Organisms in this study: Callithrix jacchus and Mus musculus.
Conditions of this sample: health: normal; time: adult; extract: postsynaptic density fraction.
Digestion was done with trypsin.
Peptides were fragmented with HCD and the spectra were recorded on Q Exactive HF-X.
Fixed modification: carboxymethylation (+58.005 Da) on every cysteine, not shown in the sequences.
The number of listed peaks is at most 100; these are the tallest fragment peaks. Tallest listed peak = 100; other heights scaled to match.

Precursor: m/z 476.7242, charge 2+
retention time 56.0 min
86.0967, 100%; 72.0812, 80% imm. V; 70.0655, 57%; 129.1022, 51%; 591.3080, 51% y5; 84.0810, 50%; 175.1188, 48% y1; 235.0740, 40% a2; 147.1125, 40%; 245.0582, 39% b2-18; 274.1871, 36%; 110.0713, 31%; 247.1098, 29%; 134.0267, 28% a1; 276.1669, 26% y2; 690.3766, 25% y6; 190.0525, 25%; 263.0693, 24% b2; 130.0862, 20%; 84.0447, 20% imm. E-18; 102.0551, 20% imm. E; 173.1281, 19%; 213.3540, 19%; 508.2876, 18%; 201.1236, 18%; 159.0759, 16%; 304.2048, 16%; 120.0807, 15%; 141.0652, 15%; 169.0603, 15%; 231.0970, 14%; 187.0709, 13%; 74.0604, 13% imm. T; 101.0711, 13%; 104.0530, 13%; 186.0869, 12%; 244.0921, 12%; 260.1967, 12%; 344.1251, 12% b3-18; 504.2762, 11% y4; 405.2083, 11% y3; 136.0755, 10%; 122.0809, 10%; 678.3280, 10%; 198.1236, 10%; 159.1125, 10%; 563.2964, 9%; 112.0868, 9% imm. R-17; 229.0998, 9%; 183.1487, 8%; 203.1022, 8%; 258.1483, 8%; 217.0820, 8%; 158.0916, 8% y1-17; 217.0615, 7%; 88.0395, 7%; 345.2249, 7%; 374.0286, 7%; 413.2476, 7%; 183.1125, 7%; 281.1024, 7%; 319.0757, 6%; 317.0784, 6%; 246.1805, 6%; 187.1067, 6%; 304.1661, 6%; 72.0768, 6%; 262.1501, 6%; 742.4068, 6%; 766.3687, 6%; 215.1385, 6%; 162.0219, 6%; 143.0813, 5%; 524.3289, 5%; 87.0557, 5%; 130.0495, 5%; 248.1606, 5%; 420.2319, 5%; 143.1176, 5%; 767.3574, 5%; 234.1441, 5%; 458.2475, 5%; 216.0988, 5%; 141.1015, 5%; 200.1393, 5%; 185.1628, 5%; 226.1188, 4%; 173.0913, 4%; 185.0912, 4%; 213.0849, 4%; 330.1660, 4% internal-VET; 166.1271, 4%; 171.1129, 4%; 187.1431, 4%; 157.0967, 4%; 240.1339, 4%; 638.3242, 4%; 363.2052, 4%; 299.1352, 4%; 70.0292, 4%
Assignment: CTVSVETR
Confidence in the match: very strong
Could also be: none in contention
Modified residues: only the fixed ones
Chemical formula: C37H65N11O16S
Calculated mass: 951.4331 Da
Error: +0.7 ppm
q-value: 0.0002
Observed mass: 951.434 Da
Order not shown by the fragments: C1-T2